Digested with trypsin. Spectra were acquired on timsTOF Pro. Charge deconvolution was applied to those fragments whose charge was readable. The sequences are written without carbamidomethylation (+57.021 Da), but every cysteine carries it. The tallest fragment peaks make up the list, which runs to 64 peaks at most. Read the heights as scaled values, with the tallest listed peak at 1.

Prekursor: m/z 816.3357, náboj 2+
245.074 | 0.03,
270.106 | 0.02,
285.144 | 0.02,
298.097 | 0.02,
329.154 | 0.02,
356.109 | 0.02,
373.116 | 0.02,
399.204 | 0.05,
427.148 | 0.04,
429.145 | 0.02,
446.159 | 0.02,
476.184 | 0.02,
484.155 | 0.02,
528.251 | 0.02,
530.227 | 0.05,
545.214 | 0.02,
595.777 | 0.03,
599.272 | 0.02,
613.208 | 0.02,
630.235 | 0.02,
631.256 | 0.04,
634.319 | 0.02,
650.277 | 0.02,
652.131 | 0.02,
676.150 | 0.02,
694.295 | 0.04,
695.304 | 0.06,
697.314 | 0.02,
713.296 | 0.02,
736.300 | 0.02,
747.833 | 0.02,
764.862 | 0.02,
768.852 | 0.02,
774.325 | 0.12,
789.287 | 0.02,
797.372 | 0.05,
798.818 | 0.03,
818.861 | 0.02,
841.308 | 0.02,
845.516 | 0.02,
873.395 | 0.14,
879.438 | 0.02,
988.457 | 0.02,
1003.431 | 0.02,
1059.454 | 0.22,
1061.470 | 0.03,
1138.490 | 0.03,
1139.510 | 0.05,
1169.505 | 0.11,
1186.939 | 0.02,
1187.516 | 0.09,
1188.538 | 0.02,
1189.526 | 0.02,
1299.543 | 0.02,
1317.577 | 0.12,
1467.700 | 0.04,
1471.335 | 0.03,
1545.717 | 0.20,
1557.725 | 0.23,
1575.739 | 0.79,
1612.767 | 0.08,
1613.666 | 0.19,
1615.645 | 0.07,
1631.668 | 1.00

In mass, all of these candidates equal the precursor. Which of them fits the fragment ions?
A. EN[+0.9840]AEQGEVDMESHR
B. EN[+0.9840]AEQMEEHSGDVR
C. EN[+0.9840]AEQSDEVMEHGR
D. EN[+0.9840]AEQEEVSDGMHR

Best fit: A

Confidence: fairly high
Fragment matches:
ion	m/z
y3	399.20
y4	528.25
y6	774.33
y7	873.40
y9	1059.45
y9 2+	530.23
y10	1187.52
y12 2+	694.30
b2	245.07
b6	630.24
y10-H2O	1169.51
y11-NH3	1299.54
y11-NH3 2+	650.28
b4-H2O	427.15
b6-NH3	613.21
b8-NH3	841.31